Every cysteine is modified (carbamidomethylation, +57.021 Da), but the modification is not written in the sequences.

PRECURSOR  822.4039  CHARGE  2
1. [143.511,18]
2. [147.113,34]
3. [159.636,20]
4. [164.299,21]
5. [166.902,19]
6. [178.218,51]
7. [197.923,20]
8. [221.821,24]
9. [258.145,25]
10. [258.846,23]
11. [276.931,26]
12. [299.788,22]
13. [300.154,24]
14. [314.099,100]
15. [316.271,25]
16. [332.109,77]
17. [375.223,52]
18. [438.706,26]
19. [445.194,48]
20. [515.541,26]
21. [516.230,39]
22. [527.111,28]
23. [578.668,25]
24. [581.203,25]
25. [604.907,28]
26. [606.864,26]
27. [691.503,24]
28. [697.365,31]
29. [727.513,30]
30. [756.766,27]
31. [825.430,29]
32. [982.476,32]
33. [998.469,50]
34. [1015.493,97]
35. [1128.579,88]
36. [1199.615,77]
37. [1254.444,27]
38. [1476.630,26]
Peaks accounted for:
147.11  y1
375.22  y3
697.37  y6
1015.49  y8
1128.58  y9
1199.62  y10
332.11  b3
445.19  b4
516.23  b5
258.15  y2-H2O
998.47  y8-NH3
314.10  b3-H2O
Candidates, best first:
- DSELALW[Trp->Kynurenin]QAHNVEK (good)
Modifications: oxidation to kynurenine on W7
Formula: C71H110N20O25
Theoretical neutral mass: 1642.7951 Da
Bond coverage: 7 of 13
From protein: Hydroxymethylbilane synthase (Fjoh_0944, A5FLE5)
Protein positions: 12-25
Species: Flavobacterium johnsoniae
Precursor neutral mass: 1642.793 Da
Residues whose order the peaks leave open: D1-E3, W7-Q8, A9-N11, V12-E13

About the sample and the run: Organism: Flavobacterium johnsoniae UW101. Conditions of this sample: strain: UW101; extract: SDS-PAGE gel bands, trypsin digest. Proteins were proteolysed with trypsin. The instrument used was Orbitrap Fusion Lumos.